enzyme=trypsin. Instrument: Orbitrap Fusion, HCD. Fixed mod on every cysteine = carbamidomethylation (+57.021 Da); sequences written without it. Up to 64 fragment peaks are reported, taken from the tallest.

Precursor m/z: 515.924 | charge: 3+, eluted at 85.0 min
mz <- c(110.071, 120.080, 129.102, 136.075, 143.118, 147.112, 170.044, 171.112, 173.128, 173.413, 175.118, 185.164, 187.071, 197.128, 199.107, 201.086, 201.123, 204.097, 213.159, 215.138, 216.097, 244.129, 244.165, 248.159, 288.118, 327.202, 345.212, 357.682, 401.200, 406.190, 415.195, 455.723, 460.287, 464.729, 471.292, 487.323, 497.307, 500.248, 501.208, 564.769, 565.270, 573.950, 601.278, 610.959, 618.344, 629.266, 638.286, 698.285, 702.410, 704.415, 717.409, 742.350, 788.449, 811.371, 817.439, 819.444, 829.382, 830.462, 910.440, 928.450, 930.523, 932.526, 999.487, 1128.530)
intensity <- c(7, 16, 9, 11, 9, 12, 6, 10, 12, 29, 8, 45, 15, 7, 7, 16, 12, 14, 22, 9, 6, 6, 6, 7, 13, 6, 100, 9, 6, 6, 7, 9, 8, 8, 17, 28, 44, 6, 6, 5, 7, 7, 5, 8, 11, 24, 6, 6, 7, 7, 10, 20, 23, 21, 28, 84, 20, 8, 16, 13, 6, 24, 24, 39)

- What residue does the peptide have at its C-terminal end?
  Alanine, symbol A.

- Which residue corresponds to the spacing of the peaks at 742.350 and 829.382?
  With a residue mass of 87.032, serine (S) matches the gap of 87.032.

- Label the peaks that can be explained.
  204.097 y2 +NA | 501.208 b4 | 629.266 b5 +Q | 742.350 b6 +L | 829.382 b7 +S | 415.195 b7^2+ | 928.450 b8 +V | 464.729 b8^2+ | 999.487 b9 +A | 500.248 b9^2+ | 1128.530 b10 +E | 564.769 b10^2+ | 187.071 y2-17 | 288.118 y3-17 | 401.200 y4-17 | 601.278 y6-17 | 811.371 b7-18 | 406.190 b7-18^2+ | 910.440 b8-18 | 455.723 b8-18^2+ | 110.071 immonium H | 136.075 immonium Y | 565.270 b10^2+ M+1

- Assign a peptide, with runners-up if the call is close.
  AYHEQLSVAEITNA - very strong, 99%

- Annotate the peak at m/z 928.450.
  m/z 928.450 is due to b8, that is, the first 8 residues (AYHEQLSV), charge 1+.

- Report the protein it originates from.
  Tubulin alpha-1A chain (TUBA1A, Q71U36), residues 281 to 294; the same sequence is also encoded elsewhere (other genes: 4).

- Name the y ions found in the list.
  y2.

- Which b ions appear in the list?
  b4, b5, b6, b7, b8, b9 and b10.